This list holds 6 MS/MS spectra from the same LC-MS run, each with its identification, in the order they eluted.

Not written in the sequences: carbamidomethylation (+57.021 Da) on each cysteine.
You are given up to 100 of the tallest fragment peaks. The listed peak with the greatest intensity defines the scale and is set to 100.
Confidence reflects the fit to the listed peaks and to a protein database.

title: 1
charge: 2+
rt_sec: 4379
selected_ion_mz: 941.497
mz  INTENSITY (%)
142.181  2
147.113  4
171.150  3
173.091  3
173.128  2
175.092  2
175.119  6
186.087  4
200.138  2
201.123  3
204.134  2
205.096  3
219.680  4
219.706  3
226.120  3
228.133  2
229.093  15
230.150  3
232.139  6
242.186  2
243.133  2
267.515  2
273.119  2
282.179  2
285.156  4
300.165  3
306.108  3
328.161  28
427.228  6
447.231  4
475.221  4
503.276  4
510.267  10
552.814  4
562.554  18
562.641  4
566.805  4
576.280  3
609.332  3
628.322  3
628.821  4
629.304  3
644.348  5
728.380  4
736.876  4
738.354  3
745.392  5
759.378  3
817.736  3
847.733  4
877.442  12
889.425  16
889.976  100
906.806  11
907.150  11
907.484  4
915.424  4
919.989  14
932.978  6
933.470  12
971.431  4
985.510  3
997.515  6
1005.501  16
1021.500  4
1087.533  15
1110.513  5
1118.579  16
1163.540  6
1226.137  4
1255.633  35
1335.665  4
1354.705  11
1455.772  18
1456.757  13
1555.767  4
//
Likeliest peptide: [Carbamyl]-GQVVTVHLQTSLENGTR
Estimated confidence: 90%
Intensity explained: 32%
Bonds covered: 10 of 16
What each peak is: 175.119 is y1, 447.231 is y4, 877.442 is y8, 1005.501 is y9, 1118.579 is y10, 1255.633 is y11, 628.322 is y11^2+, 1354.705 is y12, 728.380 is y13^2+, 229.093 is b2, 328.161 is b3, 427.228 is b4, 503.276 is b9^2+, 510.267 is b5-H2O, 609.332 is b6-H2O, 300.165 is a3, 932.978 is p-NH3^2+, 273.119 is internal NGT, 628.821 is y11^2+ 13C

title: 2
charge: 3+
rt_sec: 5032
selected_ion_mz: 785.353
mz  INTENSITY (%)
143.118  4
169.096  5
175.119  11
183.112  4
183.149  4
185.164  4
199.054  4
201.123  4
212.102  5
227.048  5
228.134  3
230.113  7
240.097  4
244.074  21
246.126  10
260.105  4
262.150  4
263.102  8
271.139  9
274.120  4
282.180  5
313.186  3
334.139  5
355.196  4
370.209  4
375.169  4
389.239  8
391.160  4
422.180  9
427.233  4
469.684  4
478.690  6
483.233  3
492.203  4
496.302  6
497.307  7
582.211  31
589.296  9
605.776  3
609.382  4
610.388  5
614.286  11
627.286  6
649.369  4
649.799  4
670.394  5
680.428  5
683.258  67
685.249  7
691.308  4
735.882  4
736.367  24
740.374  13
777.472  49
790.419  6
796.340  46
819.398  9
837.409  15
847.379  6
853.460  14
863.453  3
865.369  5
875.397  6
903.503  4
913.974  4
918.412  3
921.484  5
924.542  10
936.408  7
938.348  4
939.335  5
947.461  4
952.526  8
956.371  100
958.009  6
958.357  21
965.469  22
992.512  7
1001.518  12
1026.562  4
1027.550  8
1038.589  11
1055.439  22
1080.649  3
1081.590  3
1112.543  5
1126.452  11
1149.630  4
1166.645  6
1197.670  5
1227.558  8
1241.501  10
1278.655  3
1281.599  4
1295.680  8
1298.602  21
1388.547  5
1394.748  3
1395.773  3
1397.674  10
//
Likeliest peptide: KPESFFTQFDAVCLTCCSR isolated at M+1
Estimated confidence: 90%
Intensity explained: 55%
Bonds covered: 15 of 18
What each peak is: 175.119 is y1, 262.150 is y2, 422.180 is y3, 582.211 is y4, 683.258 is y5, 796.340 is y6, 956.371 is y7, 478.690 is y7^2+, 1055.439 is y8, 1241.501 is y10, 355.196 is b3, 589.296 is b5, 736.367 is b6, 837.409 is b7, 965.469 is b8, 483.233 is b8^2+, 1112.543 is b9, 1227.558 is b10, 614.286 is b10^2+, 1298.602 is b11, 649.799 is b11^2+, 1397.674 is b12, 469.684 is y7-H2O^2+, 169.096 is b3-H2O^2+, 819.398 is b7-H2O, 947.461 is b8-H2O, 605.776 is b10-NH3^2+, 212.102 is internal TQ-H2O, 230.113 is internal TQ, 246.126 is internal CL-CO, 260.105 is internal VC, 263.102 is internal FD, 274.120 is internal CL, 334.139 is internal FDA, 375.169 is internal CLT, 391.160 is internal QFD, 492.203 is internal TQFD

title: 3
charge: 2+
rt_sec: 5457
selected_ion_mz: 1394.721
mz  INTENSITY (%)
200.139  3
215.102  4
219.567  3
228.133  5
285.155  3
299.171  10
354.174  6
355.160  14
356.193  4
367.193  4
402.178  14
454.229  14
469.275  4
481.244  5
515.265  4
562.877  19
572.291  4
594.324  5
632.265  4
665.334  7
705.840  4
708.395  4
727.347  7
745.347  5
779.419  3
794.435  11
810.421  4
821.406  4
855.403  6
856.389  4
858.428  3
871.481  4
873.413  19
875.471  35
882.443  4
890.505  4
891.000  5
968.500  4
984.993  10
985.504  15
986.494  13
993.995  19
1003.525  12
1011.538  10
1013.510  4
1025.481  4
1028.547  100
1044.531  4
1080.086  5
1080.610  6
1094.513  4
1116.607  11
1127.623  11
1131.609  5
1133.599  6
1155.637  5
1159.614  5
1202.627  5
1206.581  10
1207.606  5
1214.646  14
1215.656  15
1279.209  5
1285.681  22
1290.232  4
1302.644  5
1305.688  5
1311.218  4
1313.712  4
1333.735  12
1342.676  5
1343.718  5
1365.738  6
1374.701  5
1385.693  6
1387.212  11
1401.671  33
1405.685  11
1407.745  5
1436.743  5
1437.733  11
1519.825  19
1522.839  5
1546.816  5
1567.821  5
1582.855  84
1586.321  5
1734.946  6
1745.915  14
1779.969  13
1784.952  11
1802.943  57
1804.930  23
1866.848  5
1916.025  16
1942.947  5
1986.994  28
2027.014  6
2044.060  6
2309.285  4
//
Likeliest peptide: N[Deamidated]VASVCLQIGYPTVASVPHSIINGYK
Estimated confidence: 99%
Intensity explained: 51%
Bonds covered: 15 of 25
What each peak is: 367.193 is y3, 481.244 is y4, 594.324 is y5, 794.435 is y7, 1028.547 is y9, 1127.623 is y10, 1214.646 is y11, 1285.681 is y12, 1582.855 is y15, 1745.915 is y16, 1802.943 is y17, 1916.025 is y18, 2044.060 is y19, 215.102 is b2, 632.265 is b6, 745.347 is b7, 873.413 is b8, 986.494 is b9, 1206.581 is b11, 1011.538 is y9-NH3, 1784.952 is y17-H2O, 355.160 is b4-H2O, 454.229 is b5-H2O, 727.347 is b7-H2O, 855.403 is b8-H2O, 856.389 is b8-NH3, 1202.627 is b23-H2O^2+, 1385.693 is p-H2O^2+, 200.139 is internal IN-CO, 228.133 is internal IN, 285.155 is internal ING, 299.171 is internal QIG, 402.178 is internal CLQ, 515.265 is internal CLQI, 1215.656 is y11 13C

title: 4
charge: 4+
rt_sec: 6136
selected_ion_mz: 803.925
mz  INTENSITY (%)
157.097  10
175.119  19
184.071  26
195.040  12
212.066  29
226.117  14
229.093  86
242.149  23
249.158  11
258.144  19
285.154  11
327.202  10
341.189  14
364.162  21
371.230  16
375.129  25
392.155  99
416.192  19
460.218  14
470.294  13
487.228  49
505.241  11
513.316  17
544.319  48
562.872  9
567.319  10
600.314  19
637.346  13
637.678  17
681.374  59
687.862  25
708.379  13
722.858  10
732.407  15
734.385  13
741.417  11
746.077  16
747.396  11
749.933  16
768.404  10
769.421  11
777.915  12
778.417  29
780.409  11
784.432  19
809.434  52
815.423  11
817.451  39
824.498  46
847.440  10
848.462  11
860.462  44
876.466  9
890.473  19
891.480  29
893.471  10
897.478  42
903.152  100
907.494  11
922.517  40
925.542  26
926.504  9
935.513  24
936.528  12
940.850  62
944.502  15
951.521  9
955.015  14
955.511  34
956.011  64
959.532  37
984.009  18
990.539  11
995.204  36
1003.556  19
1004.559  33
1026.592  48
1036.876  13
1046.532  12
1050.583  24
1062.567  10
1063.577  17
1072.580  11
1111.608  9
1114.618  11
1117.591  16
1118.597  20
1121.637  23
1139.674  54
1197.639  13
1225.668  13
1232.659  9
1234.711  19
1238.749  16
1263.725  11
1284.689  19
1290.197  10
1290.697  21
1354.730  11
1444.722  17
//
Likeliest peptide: NNYIQETLLRPLQALCSFQLQHGAQIR isolated at M+1
Estimated confidence: 90%
Intensity explained: 50%
Bonds covered: 17 of 26
What each peak is: 175.119 is y1, 544.319 is y5, 681.374 is y6, 341.189 is y6^2+, 809.434 is y7, 922.517 is y8, 1050.583 is y9, 1197.639 is y10, 1284.689 is y11, 1444.722 is y12, 722.858 is y12^2+, 984.009 is y17^2+, 708.379 is y18^3+, 1118.597 is y19^2+, 746.077 is y19^3+, 1225.668 is y21^2+, 817.451 is y21^3+, 1290.197 is y22^2+, 860.462 is y22^3+, 903.152 is y23^3+, 940.850 is y24^3+, 995.204 is y25^3+, 229.093 is b2, 392.155 is b3, 505.241 is b4, 926.504 is y16-H2O^2+, 212.066 is b2-NH3, 375.129 is b3-NH3, 487.228 is b4-H2O, 955.511 is b16-H2O^2+, 956.011 is b16-NH3^2+, 364.162 is a3, 242.149 is internal IQ, 1290.697 is y22^2+ 13C

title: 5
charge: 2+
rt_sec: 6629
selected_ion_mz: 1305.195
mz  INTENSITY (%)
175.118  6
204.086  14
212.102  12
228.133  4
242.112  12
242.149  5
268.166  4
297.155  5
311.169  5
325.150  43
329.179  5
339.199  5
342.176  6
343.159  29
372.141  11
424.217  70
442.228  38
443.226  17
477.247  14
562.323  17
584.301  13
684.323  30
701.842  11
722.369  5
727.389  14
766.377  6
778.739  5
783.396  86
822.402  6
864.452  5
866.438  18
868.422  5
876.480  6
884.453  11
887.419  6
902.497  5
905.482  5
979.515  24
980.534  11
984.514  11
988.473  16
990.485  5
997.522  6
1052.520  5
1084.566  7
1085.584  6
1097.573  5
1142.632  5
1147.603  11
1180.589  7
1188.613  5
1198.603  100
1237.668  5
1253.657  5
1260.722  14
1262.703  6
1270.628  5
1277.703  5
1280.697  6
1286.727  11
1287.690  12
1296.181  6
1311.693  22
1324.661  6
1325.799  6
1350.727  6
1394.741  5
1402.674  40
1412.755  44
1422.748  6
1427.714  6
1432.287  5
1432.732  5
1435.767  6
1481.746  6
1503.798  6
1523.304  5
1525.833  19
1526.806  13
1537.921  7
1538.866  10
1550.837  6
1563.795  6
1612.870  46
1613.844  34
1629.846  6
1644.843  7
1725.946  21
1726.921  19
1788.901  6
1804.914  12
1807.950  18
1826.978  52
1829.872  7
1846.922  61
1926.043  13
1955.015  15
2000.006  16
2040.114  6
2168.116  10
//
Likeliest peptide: [Acetyl]-AQTVQNVTLSLTLPITCHICLGK
Estimated confidence: 99%
Intensity explained: 58%
Bonds covered: 16 of 22
What each peak is: 477.247 is y4, 727.389 is y6, 887.419 is y7, 988.473 is y8, 1198.603 is y10, 1311.693 is y11, 1412.755 is y12, 1525.833 is y13, 1612.870 is y14, 1725.946 is y15, 1826.978 is y16, 1926.043 is y17, 2040.114 is y18, 2168.116 is y19, 242.112 is b2, 343.159 is b3, 442.228 is b4, 684.323 is b6, 783.396 is b7, 884.453 is b8, 997.522 is b9, 1084.566 is b10, 1180.589 is y10-H2O, 905.482 is y16-NH3^2+, 325.150 is b3-H2O, 424.217 is b4-H2O, 766.377 is b7-NH3, 866.438 is b8-H2O, 979.515 is b9-H2O, 1280.697 is b12-H2O, 1394.741 is b13-NH3, 1296.181 is p-H2O^2+, 228.133 is internal VQ, 311.169 is internal QTV-H2O, 329.179 is internal QTV, 342.176 is internal VQN, 443.226 is internal TVQN

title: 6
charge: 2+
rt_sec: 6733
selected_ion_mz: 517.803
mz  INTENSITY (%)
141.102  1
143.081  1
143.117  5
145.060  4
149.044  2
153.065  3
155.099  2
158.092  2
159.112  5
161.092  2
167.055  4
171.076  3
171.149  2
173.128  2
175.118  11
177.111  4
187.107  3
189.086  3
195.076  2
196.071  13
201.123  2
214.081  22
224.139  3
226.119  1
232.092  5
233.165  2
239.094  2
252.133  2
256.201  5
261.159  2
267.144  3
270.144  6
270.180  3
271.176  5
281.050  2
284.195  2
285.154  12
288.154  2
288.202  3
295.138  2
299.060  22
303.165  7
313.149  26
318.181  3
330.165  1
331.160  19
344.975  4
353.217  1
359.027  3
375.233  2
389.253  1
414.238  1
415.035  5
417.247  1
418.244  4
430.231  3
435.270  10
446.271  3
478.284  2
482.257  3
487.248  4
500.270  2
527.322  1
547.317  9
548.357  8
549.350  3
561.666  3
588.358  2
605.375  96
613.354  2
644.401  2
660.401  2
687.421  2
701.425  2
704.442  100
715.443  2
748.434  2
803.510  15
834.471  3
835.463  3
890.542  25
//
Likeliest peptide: [Carbamyl]-TSVVGLFLR
Estimated confidence: 99%
Intensity explained: 69%
Bonds covered: 8 of 8
What each peak is: 175.118 is y1, 288.202 is y2, 435.270 is y3, 548.357 is y4, 605.375 is y5, 704.442 is y6, 803.510 is y7, 890.542 is y8, 145.060 is b1, 232.092 is b2, 331.160 is b3, 430.231 is b4, 487.248 is b5, 158.092 is y1-NH3, 271.176 is y2-NH3, 418.244 is y3-NH3, 687.421 is y6-NH3, 214.081 is b2-H2O, 313.149 is b3-H2O, 303.165 is a3, 159.112 is internal SV-CO, 187.107 is internal SV, 233.165 is internal LF-CO, 261.159 is internal LF, 270.180 is internal VGL, 318.181 is internal GLF, 417.247 is internal VGLF

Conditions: Sample origin: Homo sapiens. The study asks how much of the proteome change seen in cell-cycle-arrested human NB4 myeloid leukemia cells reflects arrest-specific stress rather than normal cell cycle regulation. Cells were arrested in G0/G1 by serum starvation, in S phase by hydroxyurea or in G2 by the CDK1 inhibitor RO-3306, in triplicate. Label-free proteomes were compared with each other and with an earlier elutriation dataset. Conditions of this sample: strain: NB4; material: cells; medium: RPMI-1640; method: label-free nanoLC-MS/MS, Q Exactive, Top10 HCD. The proteins were cleaved with trypsin. For these spectra the fragmentation method was HCD.